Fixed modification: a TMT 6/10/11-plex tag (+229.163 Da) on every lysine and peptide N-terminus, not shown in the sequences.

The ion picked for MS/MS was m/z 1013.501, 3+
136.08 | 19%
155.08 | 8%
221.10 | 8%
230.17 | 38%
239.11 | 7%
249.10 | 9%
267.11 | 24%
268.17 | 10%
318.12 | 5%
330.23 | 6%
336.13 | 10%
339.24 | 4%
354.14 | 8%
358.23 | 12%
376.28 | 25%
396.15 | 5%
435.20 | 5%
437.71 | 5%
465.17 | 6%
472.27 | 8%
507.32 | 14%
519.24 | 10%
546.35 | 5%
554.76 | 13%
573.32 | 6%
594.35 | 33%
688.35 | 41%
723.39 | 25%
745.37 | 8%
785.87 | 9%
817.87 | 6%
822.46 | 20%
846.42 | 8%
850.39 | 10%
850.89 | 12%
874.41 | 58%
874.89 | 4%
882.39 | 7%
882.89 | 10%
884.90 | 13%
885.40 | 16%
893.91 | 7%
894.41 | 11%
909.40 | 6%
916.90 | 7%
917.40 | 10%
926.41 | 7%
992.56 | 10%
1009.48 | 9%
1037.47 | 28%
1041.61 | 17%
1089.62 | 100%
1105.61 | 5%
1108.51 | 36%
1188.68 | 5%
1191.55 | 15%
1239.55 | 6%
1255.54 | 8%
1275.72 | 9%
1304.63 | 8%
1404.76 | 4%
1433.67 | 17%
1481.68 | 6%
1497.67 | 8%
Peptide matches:
1) QNTDGEYAM[Oxidation]LEHESVPGIVESMK	firm
PTMs: oxidation on M9
Share of listed intensity explained: 79%
Cleavages seen: 20 of 22
From protein: Isocitrate dehydrogenase (NAD(+)) 3 non-catalytic subunit gamma, isoform A (Idh3g, Q8MT18)
Taxon: Drosophila melanogaster
Marked peaks: Y immonium 136.08, internal PG 155.08, tag ion 230.17, internal EH-CO 239.11, internal EH-H2O 249.10, internal EH 267.11, internal PGI 268.17, a(1) 330.23, internal HES-H2O 336.13, internal HES 354.14, b(1) 358.23, y(1) 376.28, internal EHE 396.15, b(2) 472.27, y(2) 507.32, b(3) 573.32, y(3) 594.35, b(4) 688.35, y(4) 723.39, b(5) 745.37, b(12)²⁺ 817.87, y(5) 822.46, a(6) 846.42, b(6) 874.41, b(13)²⁺ 882.39, b(13)²⁺ 13C 882.89, b(14)-H2O²⁺ 916.90, b(14)-H2O²⁺ 13C 917.40, y(7) 992.56, a(7) 1009.48, b(7) 1037.47, y(8) 1089.62, b(8) 1108.51, y(9) 1188.68, b(9)-CH4SO 1191.55, b(9) 1255.54, y(10) 1275.72, b(10)-CH4SO 1304.63, y(11) 1404.76, b(11)-CH4SO 1433.67, b(11) 1497.67

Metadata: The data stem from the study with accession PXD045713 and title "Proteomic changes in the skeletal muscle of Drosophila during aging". The material is from Drosophila melanogaster. The digesting enzyme was trypsin. Acquisition: HCD on Orbitrap Fusion.